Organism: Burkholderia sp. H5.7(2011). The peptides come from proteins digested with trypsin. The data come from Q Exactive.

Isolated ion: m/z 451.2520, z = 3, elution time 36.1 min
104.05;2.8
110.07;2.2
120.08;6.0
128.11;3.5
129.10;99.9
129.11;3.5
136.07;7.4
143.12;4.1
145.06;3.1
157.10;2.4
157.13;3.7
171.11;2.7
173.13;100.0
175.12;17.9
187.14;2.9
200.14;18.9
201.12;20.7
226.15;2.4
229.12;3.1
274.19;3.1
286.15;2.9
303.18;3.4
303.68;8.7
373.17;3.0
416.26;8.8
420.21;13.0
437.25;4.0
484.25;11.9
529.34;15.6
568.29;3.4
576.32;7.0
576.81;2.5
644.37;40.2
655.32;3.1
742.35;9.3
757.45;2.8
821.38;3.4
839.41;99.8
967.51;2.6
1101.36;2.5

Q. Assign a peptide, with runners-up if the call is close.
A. SLLAKPSSMYVR
Estimated confidence: confident

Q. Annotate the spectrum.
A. 104.05 imm(M), 129.11 imm(R), 136.07 imm(Y), 173.13 a2, 175.12 y1, 200.14 int AK, 201.12 b2, 226.15 int KP, 274.19 y2, 420.21 y7^2+, 437.25 y3, 484.25 y8^2+, 568.29 y4, 576.32 y10^2+, 655.32 y5, 742.35 y6, 839.41 y7, 967.51 y8
Further peaks fit a co-eluting peptide: SGIDLLQR (2+, m/z 451.26): 145.06 b2, 303.18 y2, 373.17 b4, 416.26 y3, 529.34 y4, 644.37 y5, 757.45 y6